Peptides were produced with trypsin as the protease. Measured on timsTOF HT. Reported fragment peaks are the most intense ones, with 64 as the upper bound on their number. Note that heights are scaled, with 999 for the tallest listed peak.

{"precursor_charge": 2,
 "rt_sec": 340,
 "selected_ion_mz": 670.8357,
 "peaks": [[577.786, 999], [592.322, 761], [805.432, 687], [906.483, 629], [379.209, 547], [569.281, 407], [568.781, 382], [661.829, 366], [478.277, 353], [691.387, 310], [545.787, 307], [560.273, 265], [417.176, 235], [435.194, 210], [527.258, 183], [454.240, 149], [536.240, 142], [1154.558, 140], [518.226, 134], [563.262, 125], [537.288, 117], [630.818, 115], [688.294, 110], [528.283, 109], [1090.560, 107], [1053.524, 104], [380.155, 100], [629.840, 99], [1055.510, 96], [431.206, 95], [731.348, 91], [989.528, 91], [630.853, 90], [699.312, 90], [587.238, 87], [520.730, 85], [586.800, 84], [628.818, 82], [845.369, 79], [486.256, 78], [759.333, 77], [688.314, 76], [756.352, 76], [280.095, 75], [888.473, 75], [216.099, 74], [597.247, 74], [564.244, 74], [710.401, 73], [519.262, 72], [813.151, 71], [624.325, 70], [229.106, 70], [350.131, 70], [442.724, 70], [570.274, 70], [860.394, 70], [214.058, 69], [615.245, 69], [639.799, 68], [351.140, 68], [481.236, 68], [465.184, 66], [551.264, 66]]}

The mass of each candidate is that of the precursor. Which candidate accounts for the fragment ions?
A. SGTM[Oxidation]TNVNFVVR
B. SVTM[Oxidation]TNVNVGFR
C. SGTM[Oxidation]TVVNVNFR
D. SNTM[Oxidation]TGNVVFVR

Candidate B. b and y ions matched: 0 for A, 12 for B, 0 for C and 0 for D.

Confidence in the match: 99%
Marked peaks:
y10(2+): 577.786
y5: 592.322
y7: 805.432
y8: 906.483
y3: 379.209
y10-NH3(2+): 569.281
y10-H2O(2+): 568.781
parent-H2O(2+): 661.829
y4: 478.277
y6: 691.387
y10-CH4SO(2+): 545.787
b4-H2O: 417.176
b4: 435.194
y9(2+): 527.258
b5: 536.240
y10: 1154.558
b5-H2O: 518.226
y10-CH4SO: 1090.560
y9: 1053.524
b7-H2O: 731.348
b8-H2O: 845.369
y8-H2O: 888.473
int(TN): 216.099